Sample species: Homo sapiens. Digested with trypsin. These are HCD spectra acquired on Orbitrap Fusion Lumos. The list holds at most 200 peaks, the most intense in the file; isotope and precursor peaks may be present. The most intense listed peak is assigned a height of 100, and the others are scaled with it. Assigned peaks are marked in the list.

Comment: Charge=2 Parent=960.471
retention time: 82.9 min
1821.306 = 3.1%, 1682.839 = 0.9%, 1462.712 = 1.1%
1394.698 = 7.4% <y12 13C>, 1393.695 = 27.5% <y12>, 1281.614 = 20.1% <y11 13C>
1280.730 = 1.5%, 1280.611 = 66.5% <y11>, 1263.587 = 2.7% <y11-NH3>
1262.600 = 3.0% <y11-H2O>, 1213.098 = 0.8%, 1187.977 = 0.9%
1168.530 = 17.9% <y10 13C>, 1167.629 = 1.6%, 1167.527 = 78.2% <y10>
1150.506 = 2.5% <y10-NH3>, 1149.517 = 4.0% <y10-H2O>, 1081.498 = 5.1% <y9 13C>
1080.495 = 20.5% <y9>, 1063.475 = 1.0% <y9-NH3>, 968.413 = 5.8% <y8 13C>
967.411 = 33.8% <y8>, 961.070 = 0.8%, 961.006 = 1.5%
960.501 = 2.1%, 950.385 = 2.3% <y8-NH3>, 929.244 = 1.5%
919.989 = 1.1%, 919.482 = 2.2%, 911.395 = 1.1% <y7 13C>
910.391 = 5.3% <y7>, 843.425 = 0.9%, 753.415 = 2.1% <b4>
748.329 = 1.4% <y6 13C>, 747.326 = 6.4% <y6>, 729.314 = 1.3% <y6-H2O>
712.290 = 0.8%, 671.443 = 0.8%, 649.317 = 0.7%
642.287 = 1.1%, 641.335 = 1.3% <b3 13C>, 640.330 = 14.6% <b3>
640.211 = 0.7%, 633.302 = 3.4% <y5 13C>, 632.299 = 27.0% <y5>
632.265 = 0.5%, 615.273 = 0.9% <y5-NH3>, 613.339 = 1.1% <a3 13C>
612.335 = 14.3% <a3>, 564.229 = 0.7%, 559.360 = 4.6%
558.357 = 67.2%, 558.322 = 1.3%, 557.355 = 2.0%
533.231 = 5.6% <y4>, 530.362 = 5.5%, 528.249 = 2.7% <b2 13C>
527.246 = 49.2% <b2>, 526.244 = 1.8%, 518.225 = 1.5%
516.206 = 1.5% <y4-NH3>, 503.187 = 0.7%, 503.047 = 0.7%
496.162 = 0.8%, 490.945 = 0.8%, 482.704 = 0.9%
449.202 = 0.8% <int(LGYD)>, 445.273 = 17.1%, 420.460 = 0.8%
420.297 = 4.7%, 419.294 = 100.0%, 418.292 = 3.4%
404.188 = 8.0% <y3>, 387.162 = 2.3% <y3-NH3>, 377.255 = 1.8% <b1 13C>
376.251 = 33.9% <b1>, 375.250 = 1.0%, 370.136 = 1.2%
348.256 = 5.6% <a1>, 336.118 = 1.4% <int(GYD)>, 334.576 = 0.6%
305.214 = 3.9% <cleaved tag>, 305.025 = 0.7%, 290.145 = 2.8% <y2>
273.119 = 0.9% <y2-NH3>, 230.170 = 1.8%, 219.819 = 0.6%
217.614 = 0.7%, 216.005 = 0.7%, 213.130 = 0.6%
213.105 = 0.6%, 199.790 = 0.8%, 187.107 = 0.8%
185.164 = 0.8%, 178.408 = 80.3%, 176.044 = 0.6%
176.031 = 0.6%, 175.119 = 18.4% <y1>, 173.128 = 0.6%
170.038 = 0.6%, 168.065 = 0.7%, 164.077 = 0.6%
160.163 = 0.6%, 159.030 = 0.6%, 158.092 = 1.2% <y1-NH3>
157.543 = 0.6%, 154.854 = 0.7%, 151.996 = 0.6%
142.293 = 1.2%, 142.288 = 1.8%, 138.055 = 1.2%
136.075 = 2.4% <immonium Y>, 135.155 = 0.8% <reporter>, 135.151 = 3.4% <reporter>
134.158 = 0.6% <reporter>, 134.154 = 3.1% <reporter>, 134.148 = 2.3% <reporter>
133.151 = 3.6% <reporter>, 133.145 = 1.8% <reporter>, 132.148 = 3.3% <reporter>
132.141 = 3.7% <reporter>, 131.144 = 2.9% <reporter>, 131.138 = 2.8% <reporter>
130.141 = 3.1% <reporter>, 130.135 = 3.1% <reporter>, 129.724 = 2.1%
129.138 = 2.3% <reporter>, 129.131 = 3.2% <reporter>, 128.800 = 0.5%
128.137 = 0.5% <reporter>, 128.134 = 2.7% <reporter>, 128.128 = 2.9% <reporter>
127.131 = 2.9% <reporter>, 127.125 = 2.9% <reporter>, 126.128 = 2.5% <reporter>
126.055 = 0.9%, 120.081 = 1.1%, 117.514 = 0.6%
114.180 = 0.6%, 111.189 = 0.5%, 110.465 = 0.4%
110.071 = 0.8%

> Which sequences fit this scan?
[+304.2071]-AC[+47.9847]LISLGYDVENDR
Confidence in the match: fairly high
Other candidates: -

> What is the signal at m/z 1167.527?
Peak at m/z 1167.527, assigned y10: the last 10 residues (SLGYDVENDR), charge 1+.

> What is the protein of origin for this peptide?
Alpha-actinin-4 (ACTN4, O43707), residues 792 to 805.